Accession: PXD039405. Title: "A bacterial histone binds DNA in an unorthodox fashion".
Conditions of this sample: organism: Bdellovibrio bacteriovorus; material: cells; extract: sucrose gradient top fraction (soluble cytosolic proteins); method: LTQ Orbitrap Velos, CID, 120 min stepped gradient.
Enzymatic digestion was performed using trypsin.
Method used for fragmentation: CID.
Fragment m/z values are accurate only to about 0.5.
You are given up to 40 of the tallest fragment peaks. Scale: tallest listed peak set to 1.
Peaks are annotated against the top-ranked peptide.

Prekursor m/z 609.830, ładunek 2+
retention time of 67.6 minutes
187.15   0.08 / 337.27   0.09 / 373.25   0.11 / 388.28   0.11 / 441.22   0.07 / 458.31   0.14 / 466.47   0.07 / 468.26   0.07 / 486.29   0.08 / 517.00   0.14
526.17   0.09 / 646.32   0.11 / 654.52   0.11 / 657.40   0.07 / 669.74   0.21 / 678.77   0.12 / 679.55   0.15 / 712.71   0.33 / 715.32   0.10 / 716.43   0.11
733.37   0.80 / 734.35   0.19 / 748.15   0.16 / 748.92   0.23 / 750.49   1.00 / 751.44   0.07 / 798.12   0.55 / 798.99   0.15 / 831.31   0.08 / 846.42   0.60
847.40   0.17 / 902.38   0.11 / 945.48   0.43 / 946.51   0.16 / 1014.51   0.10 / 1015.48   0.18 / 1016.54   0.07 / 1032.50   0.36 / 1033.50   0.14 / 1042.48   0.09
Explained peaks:
187.15 y2-NH3
373.25 b3
388.28 y4
458.31 a4
468.26 b4-H2O
486.29 b4
517.00 y10^2
646.32 y6
715.32 y7-H2O
733.37 y7
734.35 y7+i
831.31 b7
846.42 y8
847.40 y8+i
902.38 b8
945.48 y9
946.51 y9+i
1014.51 y10-H2O
1015.48 b9
1016.54 b9+i
1032.50 y10
1033.50 y10+i
Proposed peptide: K[Carboxymethyl]SVLSEEALGK
Conf.: medium
Lower-ranked matches: n/a